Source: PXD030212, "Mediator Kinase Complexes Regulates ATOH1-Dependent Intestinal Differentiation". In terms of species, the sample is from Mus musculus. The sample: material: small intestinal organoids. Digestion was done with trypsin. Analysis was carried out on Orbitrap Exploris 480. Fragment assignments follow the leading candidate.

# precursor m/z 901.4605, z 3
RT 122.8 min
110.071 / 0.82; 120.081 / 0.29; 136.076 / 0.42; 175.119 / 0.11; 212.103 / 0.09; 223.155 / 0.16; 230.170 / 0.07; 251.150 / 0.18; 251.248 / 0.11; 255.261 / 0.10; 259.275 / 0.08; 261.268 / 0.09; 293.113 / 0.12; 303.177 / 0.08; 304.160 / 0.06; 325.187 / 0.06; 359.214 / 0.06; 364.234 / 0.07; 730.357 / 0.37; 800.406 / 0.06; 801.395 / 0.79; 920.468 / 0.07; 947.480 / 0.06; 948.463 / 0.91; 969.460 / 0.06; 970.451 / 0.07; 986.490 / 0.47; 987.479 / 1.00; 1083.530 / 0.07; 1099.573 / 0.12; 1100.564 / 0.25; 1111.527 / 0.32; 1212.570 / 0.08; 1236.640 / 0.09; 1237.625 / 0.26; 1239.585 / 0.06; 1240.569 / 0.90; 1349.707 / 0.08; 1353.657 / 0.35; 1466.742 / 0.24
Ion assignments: imm(H) (110.071); imm(F) (120.081); imm(Y) (136.076); y1+ (175.119); PN internal (212.103); LH-CO internal (223.155); tag ion (230.170); LH internal (251.150); YE internal (293.113); y2+ (303.177); LPN internal (325.187); b1+ (359.214); ILH internal (364.234); b4+ (730.357); b5+ (801.395); a6+ (920.468); b6+ (948.463); y8-NH3+ (969.460); y8+ (986.490); a7+ (1083.530); y9+ (1099.573); b7+ (1111.527); a8+ (1212.570); y10+ (1236.640); b8+ (1240.569); y11+ (1349.707); b9+ (1353.657); b10+ (1466.742)
Peptide: (+229.16)-EQQN(+0.98)AFYEILHLPNLTEEQR
Certainty: low, 50%
Other possibilities: (+229.16)-EQQ(+0.98)NAFYEILHLPNLTEEQR (very low, 25%); (+229.16)-EQ(+0.98)QNAFYEILHLPNLTEEQR (very low, 15%)
These differ only in where the modification sits.
Organism: Staphylococcus aureus